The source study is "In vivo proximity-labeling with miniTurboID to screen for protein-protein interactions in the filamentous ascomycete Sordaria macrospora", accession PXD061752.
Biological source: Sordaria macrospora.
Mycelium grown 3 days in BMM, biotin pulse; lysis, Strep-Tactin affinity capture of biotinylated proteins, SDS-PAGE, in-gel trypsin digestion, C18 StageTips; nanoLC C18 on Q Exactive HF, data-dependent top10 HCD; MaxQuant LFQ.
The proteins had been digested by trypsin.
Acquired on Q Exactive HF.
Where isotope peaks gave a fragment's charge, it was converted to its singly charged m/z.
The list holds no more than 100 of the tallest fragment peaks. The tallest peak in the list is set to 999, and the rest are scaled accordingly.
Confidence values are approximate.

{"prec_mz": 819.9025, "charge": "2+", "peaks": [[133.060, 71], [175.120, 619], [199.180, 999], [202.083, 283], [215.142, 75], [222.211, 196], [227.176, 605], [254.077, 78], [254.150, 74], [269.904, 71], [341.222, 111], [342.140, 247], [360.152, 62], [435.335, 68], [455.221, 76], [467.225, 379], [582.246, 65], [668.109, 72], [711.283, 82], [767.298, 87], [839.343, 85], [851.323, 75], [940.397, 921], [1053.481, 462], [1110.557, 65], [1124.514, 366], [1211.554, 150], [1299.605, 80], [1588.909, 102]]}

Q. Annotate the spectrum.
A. 175.120 is y1; 467.225 is y3; 582.246 is y4; 711.283 is y5; 839.343 is y6; 940.397 is y7; 1053.481 is y8; 1124.514 is y9; 1211.554 is y10; 227.176 is b2; 341.222 is b3; 199.180 is a2; 202.083 is int NS; 360.152 is int NSSA

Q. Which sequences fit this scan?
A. LLNSSAITQEDYER
Certainty: 99%

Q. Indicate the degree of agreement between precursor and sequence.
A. A theoretical m/z of 819.9021 puts the error at +0.5 ppm.